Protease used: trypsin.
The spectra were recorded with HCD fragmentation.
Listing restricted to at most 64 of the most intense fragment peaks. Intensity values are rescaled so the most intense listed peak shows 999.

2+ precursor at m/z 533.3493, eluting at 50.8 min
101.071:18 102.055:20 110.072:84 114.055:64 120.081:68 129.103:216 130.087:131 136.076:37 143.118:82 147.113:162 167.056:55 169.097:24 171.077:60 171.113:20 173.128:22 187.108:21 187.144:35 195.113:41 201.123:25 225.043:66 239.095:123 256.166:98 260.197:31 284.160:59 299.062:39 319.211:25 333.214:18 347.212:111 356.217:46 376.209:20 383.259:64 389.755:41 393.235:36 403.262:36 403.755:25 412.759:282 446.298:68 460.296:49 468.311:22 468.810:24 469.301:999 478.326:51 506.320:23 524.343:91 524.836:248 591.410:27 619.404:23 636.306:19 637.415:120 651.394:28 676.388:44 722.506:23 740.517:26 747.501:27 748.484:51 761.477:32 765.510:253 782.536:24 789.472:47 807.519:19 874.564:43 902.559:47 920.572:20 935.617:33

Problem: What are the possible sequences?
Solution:
1. [Acetyl]-AGLPRRIIK | 99%

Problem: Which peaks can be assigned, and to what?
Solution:
- y6-NH3, 765.510
- prec-NH3^2, 524.836
- y1-H2O, 129.103
- y1, 147.113
- y1-NH3, 130.087
- b6^2, 347.212
- a3, 256.166
- prec-H2O^2, 524.343
- y6-NH3^2, 383.259
- b1, 114.055
- b2, 171.077
- b3, 284.160
- b8^2, 460.296
- b8-NH3, 902.559
- b7-NH3, 789.472
- b6-NH3, 676.388
- y8-NH3, 935.617
- y2, 260.197
- b7^2, 403.755
- y8-NH3^2 M+1, 468.810
- y6, 782.536
- y8-NH3^2, 468.311

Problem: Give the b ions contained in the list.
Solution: b1, b2, b3, b6, b7 and b8.

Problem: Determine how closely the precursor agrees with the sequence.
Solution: Taking 533.3482 as the calculated m/z, the error equals +2.1 ppm.